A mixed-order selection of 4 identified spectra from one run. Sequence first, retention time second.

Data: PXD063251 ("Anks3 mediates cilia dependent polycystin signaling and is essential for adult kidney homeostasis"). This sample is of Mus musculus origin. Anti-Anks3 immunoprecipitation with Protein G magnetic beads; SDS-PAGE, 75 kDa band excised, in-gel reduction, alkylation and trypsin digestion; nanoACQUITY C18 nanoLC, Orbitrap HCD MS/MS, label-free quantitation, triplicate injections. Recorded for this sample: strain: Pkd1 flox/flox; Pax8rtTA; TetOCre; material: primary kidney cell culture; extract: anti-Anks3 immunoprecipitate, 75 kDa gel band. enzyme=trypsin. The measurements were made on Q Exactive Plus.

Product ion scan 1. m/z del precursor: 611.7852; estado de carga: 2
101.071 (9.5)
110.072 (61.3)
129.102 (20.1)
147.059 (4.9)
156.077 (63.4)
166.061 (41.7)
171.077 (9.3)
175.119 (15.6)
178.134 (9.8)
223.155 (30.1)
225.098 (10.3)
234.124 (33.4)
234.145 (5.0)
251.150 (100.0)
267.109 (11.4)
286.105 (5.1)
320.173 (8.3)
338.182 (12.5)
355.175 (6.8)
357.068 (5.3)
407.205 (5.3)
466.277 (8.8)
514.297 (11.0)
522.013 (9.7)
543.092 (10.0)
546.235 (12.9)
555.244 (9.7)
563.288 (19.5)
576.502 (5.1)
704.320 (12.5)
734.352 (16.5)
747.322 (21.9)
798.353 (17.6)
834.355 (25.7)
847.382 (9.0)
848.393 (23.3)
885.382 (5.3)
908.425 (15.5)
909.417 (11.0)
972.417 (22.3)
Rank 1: LHSSPQM(+15.99)AAQH, probability 95%
Assigned peaks:
- 156.077: y(1)
- 355.175: y(3)
- 798.353: y(7)
- 885.382: y(8)
- 972.417: y(9)
- 555.244: y(10)(2+)
- 251.150: b(2)
- 338.182: b(3)
- 267.109: y(2)-NH3
- 908.425: y(9)-CH4SO
- 546.235: y(10)-H2O(2+)
- 320.173: b(3)-H2O
- 407.205: b(4)-H2O
- 223.155: a(2)
- 225.098: HS internal
- 101.071: imm(Q)
- 110.072: imm(H)
Elution time: 21.2 minutes

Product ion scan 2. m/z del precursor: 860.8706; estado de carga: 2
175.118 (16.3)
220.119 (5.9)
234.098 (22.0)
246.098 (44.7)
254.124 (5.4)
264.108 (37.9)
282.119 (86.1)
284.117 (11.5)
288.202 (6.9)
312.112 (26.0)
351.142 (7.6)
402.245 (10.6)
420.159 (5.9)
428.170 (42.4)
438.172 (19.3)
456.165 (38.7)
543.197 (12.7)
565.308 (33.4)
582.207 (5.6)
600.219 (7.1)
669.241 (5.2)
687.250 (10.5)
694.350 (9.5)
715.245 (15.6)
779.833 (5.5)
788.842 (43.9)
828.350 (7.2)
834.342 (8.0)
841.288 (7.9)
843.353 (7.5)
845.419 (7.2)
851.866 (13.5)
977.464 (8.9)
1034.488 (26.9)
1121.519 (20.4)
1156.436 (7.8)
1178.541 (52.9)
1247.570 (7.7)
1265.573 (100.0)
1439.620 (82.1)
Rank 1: GSHC(+71.04)SGSGDPAEYNLR, probability 90%
Assigned peaks:
- 175.118: y(1)
- 288.202: y(2)
- 402.245: y(3)
- 565.308: y(4)
- 694.350: y(5)
- 977.464: y(8)
- 1034.488: y(9)
- 1121.519: y(10)
- 1178.541: y(11)
- 1265.573: y(12)
- 1439.620: y(13)
- 788.842: y(14)(2+)
- 282.119: b(3)
- 456.165: b(4)
- 543.197: b(5)
- 600.219: b(6)
- 687.250: b(7)
- 1156.436: b(12)
- 845.419: y(7)-NH3
- 1247.570: y(12)-H2O
- 779.833: y(14)-H2O(2+)
- 264.108: b(3)-H2O
- 582.207: b(6)-H2O
- 669.241: b(7)-H2O
- 841.288: b(9)-H2O
- 254.124: a(3)
- 428.170: a(4)
- 851.866: precursor-H2O(2+)
- 284.117: HC(+71.04)-CO internal
- 312.112: HC(+71.04) internal
Elution time: 44.0 minutes

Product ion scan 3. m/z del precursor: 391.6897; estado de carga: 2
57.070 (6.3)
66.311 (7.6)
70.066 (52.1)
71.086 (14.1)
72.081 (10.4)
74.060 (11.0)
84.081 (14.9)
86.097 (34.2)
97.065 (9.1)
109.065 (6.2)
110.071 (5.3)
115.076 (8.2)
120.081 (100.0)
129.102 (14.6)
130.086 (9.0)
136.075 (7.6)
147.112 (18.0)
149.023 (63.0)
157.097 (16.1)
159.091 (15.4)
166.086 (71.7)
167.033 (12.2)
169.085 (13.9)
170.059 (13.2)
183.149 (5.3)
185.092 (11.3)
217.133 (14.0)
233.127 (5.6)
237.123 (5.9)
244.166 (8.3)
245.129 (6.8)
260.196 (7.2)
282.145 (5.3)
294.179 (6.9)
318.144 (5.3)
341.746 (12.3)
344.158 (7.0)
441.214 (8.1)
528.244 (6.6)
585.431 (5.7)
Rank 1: SPPYTAF, probability 85%
Assigned peaks:
- 166.086: y(1)
- 237.123: y(2)
- 185.092: b(2)
- 282.145: b(3)
- 528.244: b(5)-H2O
- 157.097: a(2)
- 70.066: imm(P)
- 74.060: imm(T)
- 120.081: imm(F)
- 136.075: imm(Y)
Elution time: 83.2 minutes

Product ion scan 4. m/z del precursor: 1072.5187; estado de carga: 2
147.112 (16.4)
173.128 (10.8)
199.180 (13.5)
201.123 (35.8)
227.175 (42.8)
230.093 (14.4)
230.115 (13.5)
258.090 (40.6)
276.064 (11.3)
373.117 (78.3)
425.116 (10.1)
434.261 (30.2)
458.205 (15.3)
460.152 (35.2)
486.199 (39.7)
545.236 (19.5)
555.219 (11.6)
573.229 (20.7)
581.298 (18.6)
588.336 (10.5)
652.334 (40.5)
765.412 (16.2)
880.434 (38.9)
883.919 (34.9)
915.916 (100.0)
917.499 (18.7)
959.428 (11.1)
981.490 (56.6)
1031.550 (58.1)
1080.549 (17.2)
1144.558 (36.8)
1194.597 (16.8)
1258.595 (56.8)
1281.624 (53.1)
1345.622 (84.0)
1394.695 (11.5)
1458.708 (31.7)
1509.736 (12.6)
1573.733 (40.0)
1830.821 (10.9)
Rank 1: ILSPC(+57.02)DLSNYTDLAM(+15.99)STVK, probability 99%
Assigned peaks:
- 147.112: y(1)
- 434.261: y(4)
- 581.298: y(5)
- 652.334: y(6)
- 765.412: y(7)
- 880.434: y(8)
- 981.490: y(9)
- 1144.558: y(10)
- 1258.595: y(11)
- 1345.622: y(12)
- 1458.708: y(13)
- 1573.733: y(14)
- 1830.821: y(16)
- 915.916: y(16)(2+)
- 959.428: y(17)(2+)
- 227.175: b(2)
- 588.336: y(6)-CH4SO
- 1080.549: y(10)-CH4SO
- 1194.597: y(11)-CH4SO
- 1281.624: y(12)-CH4SO
- 1509.736: y(14)-CH4SO
- 883.919: y(16)-CH4SO(2+)
- 199.180: a(2)
- 173.128: LS-CO internal
- 201.123: LS internal
- 230.093: PC(+57.02)-CO internal
- 258.090: PC(+57.02) internal
- 276.064: C(+57.02)D internal
- 373.117: PC(+57.02)D internal
- 458.205: LSPC(+57.02) internal
- 460.152: SPC(+57.02)D internal
- 486.199: PC(+57.02)DL internal
- 573.229: PC(+57.02)DLS internal
Elution time: 129.5 minutes